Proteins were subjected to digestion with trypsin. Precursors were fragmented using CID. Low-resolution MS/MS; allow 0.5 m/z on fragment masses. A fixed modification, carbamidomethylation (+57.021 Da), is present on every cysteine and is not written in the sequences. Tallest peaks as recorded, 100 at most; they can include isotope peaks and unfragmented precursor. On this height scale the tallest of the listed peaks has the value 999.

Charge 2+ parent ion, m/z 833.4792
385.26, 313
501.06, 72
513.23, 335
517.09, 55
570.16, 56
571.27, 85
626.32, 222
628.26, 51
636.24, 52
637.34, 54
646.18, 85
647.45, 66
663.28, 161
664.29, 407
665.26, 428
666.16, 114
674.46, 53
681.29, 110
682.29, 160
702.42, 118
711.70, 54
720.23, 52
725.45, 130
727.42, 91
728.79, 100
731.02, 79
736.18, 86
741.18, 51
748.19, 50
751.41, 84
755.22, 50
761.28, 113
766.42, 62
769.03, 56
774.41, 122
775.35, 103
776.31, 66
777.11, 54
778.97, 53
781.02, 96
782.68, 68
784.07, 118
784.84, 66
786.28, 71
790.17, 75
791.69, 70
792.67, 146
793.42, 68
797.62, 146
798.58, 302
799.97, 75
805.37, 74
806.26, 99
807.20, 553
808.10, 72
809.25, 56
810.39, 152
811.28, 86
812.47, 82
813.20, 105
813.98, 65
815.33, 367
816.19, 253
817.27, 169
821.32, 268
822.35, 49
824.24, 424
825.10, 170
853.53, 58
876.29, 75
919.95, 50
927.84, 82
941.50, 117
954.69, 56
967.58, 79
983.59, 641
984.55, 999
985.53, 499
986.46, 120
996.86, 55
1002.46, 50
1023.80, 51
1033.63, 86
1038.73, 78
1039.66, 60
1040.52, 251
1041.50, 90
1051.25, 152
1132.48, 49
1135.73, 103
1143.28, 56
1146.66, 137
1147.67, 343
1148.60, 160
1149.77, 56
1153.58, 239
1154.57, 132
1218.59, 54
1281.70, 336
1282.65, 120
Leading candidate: VLEGTQAELVLQPLR [very high]
Calculated monoisotopic mass: 1664.9461 Da
Backbone bonds with an ion: 8 of 14
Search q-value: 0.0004
Order not fixed by the main ion series: E3-Q6, E8-L9, P13-R15
Ion assignments: y3 (385.26); y4 (513.23); y5 (626.32); b6 (628.26); b7-H2O (681.29); b7-NH3 (682.29); y6 (725.45); y13^2 (727.42); y14^2 (784.07); b8-H2O (810.39); b8-H2O M+1 (811.28); precursor-H2O^2 (824.24); b9 (941.50); y8 (967.58); y9 (1038.73); y9 M+1 (1039.66); b10 (1040.52); b10 M+1 (1041.50); b11 (1153.58); b11 M+1 (1154.57); b12 (1281.70); b12 M+1 (1282.65)